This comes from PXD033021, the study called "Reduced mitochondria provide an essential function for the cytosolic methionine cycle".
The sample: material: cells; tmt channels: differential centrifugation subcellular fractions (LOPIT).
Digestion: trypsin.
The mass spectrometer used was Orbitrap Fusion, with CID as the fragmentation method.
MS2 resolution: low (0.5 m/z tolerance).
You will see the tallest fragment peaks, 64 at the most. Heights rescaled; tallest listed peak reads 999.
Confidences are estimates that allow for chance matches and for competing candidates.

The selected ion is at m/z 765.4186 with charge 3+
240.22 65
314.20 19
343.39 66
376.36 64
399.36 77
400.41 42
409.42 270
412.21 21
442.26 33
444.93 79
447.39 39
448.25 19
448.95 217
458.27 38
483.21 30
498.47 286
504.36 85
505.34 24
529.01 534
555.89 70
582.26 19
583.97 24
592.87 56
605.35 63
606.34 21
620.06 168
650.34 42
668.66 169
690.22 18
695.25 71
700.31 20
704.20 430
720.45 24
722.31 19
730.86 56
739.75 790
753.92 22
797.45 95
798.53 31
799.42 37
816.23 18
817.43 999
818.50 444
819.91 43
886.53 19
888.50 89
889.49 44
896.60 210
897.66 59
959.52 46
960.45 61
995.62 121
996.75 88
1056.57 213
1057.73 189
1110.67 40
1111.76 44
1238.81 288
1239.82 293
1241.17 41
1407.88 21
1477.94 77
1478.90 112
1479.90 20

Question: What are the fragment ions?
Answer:
- 376.36: y1
- 447.39: y2
- 504.36: y3
- 605.35: y4
- 720.45: y5
- 817.43: y6
- 409.42: y6^2+
- 888.50: y7
- 444.93: y7^2+
- 959.52: y8
- 1056.57: y9
- 529.01: y9^2+
- 592.87: y10^2+
- 650.34: y11^2+
- 343.39: b1
- 458.27: b2
- 797.45: b5
- 896.60: b6
- 448.95: b6^2+
- 995.62: b7
- 498.47: b7^2+
- 1110.67: b8
- 1238.81: b9
- 620.06: b9^2+
- 668.66: b10^2+
- 704.20: b11^2+
- 1477.94: b12
- 739.75: b12^2+
- 799.42: y6-H2O
- 583.97: y10-H2O^2+
- 505.34: y3 M+1
- 606.34: y4 M+1
- 798.53: b5 M+1
- 818.50: y6 M+1
- 889.49: y7 M+1
- 897.66: b6 M+1
- 996.75: b7 M+1

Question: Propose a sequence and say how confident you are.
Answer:
1) [+229.1629]-LDPNQVVDQPAAPDTGAK[+229.1629] (confidence 0.99)

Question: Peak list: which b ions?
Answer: b1, b2, b5, b6, b7, b8, b9, b10, b11 and b12.

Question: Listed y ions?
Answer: y1, y2, y3, y4, y5, y6, y7, y8, y9, y10 and y11.